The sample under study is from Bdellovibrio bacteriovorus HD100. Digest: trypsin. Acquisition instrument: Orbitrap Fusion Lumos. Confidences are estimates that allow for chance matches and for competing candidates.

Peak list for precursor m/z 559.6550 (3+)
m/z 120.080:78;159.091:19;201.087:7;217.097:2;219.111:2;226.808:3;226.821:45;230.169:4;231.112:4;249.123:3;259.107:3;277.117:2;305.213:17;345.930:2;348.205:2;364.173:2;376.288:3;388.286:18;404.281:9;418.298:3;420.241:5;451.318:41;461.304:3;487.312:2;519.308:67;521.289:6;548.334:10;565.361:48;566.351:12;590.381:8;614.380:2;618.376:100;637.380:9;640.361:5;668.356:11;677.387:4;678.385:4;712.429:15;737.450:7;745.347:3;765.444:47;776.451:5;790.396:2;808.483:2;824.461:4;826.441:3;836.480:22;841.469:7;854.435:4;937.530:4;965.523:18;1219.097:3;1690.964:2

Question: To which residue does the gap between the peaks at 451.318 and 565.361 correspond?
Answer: The observed gap, 114.043, agrees with the residue mass of asparagine (N), 114.043.

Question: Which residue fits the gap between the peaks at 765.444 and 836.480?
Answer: The spacing comes out at 71.036. That corresponds to alanine (A), residue mass 71.037.

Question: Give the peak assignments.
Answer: 451.318 -> y1, 565.361 -> y2, 712.429 -> y3, 841.469 -> y4, 404.281 -> b1, 519.308 -> b2, 618.376 -> b3, 765.444 -> b4, 836.480 -> b5, 965.523 -> b6, 548.334 -> y2-NH3, 348.205 -> y3-NH3++, 521.289 -> y6-H2O++, 376.288 -> a1, 590.381 -> a3, 737.450 -> a4, 808.483 -> a5, 937.530 -> a6, 201.087 -> internal AE, 219.111 -> internal FA, 249.123 -> internal EF-CO, 259.107 -> internal EF-H2O, 277.117 -> internal EF, 120.080 -> immonium F, 305.213 -> intact tag

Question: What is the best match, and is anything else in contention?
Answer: (tmtpro)-VDVFAEFNK(tmtpro)
Assignment confidence: secure